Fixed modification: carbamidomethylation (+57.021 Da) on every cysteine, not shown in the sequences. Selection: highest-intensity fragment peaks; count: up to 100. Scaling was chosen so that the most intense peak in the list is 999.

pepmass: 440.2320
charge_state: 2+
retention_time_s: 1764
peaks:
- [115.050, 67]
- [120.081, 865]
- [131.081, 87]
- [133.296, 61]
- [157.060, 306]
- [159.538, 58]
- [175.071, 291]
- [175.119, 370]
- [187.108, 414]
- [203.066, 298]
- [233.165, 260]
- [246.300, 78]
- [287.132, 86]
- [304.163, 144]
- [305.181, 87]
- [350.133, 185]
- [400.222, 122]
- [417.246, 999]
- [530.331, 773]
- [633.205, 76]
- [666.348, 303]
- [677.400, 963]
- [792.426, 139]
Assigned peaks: 175.119: y1, 304.163: y2, 417.246: y3, 530.331: y4, 677.400: y5, 792.426: y6, 203.066: b2, 350.133: b3, 287.132: y2-NH3, 400.222: y3-NH3, 175.071: a2, 120.081: immonium F
Assignment: SDFILQ[Deamidated]R, probability 0.99
PTMs: deamidation on Q6 | Chemical formula: C39H62N10O13 | Monoisotopic mass: 878.4498 Da | Intensity explained: 74% | Cleavages seen: 6 of 6 | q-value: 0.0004 | From protein: Delta-aminolevulinic acid dehydratase (hemB, A0A0D8FWJ4) | Protein positions: 94-100 | Order not fixed by the main ion series: none

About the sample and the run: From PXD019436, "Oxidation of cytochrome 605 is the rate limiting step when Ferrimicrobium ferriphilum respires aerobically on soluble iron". The origin of the sample is Ferrimicrobium acidiphilum DSM 19497. Conditions of this sample: strain: DSM 19497; material: cells. Protein digestion was performed with trypsin. Precursors were fragmented using HCD; instrument: Orbitrap Fusion.